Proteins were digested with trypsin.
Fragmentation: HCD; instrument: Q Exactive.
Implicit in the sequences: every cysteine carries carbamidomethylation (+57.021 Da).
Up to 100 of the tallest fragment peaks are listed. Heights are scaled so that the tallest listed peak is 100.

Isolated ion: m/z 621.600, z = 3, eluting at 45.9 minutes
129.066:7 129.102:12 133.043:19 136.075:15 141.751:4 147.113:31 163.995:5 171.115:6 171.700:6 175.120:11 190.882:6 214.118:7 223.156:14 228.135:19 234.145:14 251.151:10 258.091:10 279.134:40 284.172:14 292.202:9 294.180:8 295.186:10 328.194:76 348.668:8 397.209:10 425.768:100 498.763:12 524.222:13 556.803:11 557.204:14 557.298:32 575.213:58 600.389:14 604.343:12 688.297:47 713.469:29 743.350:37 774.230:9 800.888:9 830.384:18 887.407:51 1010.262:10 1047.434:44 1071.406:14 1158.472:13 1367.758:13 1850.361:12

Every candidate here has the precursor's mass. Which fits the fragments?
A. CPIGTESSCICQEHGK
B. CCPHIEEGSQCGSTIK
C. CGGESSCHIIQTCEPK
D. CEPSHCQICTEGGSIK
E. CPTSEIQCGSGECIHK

Answer: E

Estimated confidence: almost certain
Fragment matches:
ion	m/z
y1-18	129.102
a1	133.043
y1	147.113
b2	258.091
y2	284.172
y9^2+	524.222
b5-18	557.204
b5	575.213
b6	688.297
y6	743.350
y7	830.384
y8	887.407
y9	1047.434
y10-17	1158.472